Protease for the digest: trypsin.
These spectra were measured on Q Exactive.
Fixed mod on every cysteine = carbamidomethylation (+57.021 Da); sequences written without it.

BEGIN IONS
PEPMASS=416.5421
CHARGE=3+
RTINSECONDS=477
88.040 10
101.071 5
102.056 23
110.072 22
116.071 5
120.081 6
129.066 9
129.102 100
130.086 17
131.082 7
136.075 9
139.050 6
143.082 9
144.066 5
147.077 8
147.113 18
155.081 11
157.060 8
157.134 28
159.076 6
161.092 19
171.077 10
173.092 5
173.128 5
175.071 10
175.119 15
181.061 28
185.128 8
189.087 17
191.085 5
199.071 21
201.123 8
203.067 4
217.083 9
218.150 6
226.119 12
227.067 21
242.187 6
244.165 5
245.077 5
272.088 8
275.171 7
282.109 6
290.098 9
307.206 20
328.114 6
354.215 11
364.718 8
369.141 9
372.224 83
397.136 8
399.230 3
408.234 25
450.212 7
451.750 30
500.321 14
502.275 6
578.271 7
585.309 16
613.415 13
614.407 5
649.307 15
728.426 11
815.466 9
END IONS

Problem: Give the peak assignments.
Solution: 147.11 is y1 +K | 218.15 is y2 +A | 275.17 is y3 +G | 372.22 is y4 +P | 500.32 is y5 +K | 307.21 is y6²⁺ +I | 728.43 is y7 +D | 364.72 is y7²⁺ | 815.47 is y8 +S | 408.23 is y8²⁺ | 451.75 is y9²⁺ +S | 502.28 is y10²⁺ +T | 245.08 is b2 +ED | 129.10 is y1-H2O | 130.09 is y1-NH3 | 201.12 is y2-NH3 | 354.22 is y4-H2O | 399.23 is y8-H2O²⁺ | 227.07 is b2-H2O | 328.11 is b3-H2O | 102.06 is a1 | 217.08 is a2 | 226.12 is PGA internal | 272.09 is SSD-H2O internal | 290.10 is SSD internal | 88.04 is imm D

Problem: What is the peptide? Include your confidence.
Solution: EDTSSDIKPGAK, probability 0.99

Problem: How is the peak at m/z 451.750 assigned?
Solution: m/z 451.750 is due to y9²⁺, that is, the last 9 residues (SSDIKPGAK), charge 2+.